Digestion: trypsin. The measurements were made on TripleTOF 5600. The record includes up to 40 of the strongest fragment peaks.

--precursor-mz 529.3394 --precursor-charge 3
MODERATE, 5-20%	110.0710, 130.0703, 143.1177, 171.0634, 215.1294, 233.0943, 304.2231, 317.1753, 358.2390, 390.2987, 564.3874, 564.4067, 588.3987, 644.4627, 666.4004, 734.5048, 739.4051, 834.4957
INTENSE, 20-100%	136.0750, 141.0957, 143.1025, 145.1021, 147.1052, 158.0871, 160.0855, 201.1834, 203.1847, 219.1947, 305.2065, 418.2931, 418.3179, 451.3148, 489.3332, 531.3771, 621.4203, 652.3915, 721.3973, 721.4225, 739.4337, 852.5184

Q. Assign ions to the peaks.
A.
y_1+: 451.3148
y_2+: 564.4067
y_3+: 621.4203
y_4+: 734.5048
b_1+: 418.2931
b_2+: 489.3332
b_3+: 652.3915
b_4+: 739.4337
b_5+: 852.5184
b_4-H2O+: 721.4225
b_5-H2O+: 834.4957
a_1+: 390.2987
Imm-Y: 136.0750

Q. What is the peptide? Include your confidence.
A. [iTRAQ8plex]-IAYSLLGLK[iTRAQ8plex] 99%

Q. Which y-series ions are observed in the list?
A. y1, y2, y3 and y4.

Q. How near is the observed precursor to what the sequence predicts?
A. With a calculated m/z of 529.3428, the error comes to -6.3 ppm.

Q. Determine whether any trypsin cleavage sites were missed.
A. No site was missed.

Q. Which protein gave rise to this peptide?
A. Ephrin type-A receptor 2 (Epha2, Q03145), residues 959 to 967.